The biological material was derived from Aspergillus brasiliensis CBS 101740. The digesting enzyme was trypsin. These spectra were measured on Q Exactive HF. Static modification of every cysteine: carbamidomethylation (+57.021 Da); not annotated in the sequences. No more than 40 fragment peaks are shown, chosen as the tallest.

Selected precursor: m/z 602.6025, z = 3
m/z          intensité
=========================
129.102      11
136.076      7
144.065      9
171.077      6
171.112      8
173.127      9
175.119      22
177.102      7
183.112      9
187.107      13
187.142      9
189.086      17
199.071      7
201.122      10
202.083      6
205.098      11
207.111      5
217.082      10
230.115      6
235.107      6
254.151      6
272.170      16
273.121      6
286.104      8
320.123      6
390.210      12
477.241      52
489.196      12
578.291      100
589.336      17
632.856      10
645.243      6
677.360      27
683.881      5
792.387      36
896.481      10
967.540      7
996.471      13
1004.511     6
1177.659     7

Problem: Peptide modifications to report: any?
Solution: Nope.

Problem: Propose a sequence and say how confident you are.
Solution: DTSNASSFGFDVTSSQR
Reliability: near certain, 99%
Not ruled out: n/a

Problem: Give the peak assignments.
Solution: 173.127 -> internal VT-CO, 175.119 -> y1, 177.102 -> internal FG-CO, 183.112 -> internal VT-H2O, 189.086 -> a2, 199.071 -> b2-H2O, 201.122 -> internal VT, 202.083 -> internal SN, 205.098 -> internal FG, 217.082 -> b2, 235.107 -> internal SF, 273.121 -> internal SNA, 286.104 -> b3-H2O, 320.123 -> internal GFD, 390.210 -> y3, 477.241 -> y4, 489.196 -> b5, 578.291 -> y5, 645.243 -> b7-H2O, 677.360 -> y6, 792.387 -> y7, 996.471 -> y9

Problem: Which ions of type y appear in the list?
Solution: y1, y3, y4, y5, y6, y7 and y9.

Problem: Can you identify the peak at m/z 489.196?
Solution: What appears at m/z 489.196 is b5, namely the first 5 residues (DTSNA), charge 1+.